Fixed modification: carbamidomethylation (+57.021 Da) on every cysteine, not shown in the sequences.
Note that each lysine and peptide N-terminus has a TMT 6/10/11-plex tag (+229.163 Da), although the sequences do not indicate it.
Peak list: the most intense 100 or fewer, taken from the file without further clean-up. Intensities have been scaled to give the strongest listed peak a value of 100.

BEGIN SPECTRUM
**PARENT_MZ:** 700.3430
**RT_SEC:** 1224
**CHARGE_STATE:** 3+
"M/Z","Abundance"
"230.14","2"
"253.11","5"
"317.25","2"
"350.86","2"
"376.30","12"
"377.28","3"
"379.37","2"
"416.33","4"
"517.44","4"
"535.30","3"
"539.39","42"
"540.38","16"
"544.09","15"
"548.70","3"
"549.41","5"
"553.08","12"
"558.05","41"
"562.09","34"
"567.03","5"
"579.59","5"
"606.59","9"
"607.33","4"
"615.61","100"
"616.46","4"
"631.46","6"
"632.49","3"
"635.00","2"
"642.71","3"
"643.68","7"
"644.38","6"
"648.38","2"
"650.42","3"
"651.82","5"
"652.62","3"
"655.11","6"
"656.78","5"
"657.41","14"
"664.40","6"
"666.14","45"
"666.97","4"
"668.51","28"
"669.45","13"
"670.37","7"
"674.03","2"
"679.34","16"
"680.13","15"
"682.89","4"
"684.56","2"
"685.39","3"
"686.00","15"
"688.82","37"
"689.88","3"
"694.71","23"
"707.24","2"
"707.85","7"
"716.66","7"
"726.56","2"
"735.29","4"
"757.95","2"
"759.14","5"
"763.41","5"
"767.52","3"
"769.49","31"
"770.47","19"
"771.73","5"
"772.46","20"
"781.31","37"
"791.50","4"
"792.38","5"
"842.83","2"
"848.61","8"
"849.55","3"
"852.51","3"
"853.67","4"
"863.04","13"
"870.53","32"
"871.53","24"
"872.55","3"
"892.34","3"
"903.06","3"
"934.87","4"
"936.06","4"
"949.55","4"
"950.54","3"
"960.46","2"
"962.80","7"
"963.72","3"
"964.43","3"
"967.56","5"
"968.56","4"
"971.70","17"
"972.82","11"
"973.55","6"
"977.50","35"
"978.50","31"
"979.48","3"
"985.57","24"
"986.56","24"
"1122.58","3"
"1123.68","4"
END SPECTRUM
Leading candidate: SVTNCGEHDTTEYK, confident, 99%
Mods: only the fixed ones
Chemical formula: C82[13C]8H141N21[15N]2O32S
Share of listed intensity explained: 55%
Bonds covered: 13 of 13
Source protein: Tyrosine-protein phosphatase non-receptor type 6 (PTPN6, P29350)
Residues: 378-391
Taxon: Homo sapiens
Neutral mass: 2098.007 Da
Order not fixed by the main ion series: none
Marked peaks: 615.61 b9++, 666.14 b10++, 539.39 y2+, 558.05 b8++, 781.31 b12++, 977.50 b7+, 562.09 y7++ or y12+++, 870.53 y5+, 769.49 y4+, 668.51 y3+, 985.57 y6+, 694.71 p-H2O+++, 770.47 y4+ 13C, 540.38 y2+ 13C, 669.45 y3+ 13C, 376.30 y1+, 606.59 b9-H2O++, 848.61 b6+, 631.46 b4+, 967.56 y6-H2O+, 791.50 b5+, 517.44 b3+, 416.33 b2+, 852.51 y5-H2O+, 377.28 y1+ 13C, 1122.58 y7+, 650.42 y3-H2O+, 849.55 b6+ 13C, 317.25 b1+

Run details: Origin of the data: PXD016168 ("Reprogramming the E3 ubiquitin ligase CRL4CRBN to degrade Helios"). The sample comes from Homo sapiens. Conditions of this sample: run type: fraction series; strain: Jurkat; material: cells; health: T-cell acute lymphoblastic leukemia cell line; time: 4 hours; tmt channels: vehicle (DMSO) x3, ALV1 1 µM, ALV2 1 µM; fraction: 8. The protease here was trypsin. Recorded with CID fragmentation (instrument: Orbitrap Fusion Lumos). MS2 resolution: low (0.5 m/z tolerance).